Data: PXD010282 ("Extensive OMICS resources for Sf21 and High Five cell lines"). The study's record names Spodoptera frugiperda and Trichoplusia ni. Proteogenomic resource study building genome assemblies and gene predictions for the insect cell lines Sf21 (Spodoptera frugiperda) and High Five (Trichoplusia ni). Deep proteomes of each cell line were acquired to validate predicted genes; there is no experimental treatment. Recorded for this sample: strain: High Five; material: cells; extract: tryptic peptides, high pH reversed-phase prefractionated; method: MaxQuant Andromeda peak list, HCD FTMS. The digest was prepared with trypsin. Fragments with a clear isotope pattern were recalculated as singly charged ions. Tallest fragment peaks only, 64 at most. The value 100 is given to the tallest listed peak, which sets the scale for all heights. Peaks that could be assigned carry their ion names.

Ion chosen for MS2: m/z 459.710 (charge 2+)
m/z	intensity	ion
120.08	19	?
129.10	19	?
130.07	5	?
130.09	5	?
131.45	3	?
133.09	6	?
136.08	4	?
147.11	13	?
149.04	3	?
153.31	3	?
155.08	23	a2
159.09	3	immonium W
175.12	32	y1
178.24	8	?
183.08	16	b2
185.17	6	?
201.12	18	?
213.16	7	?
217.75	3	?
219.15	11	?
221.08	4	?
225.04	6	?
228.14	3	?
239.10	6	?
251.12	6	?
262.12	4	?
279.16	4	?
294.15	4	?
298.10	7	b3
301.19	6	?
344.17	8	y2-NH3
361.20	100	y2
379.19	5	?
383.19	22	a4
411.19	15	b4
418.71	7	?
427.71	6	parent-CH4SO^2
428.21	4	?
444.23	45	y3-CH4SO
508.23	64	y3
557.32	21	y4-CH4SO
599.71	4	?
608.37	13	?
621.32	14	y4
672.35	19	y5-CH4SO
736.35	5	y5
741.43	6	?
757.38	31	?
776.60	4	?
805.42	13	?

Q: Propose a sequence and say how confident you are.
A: [-17.0265]-QADLM[+15.9949]WR
Conf.: 99%

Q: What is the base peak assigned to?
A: Peak at m/z 361.20, assigned y2: the last 2 residues (WR), charge 1+.

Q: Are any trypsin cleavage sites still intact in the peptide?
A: The peptide contains none.

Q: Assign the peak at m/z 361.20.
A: You are looking at y2 at m/z 361.20, which corresponds to the last 2 residues (WR), charge 1+.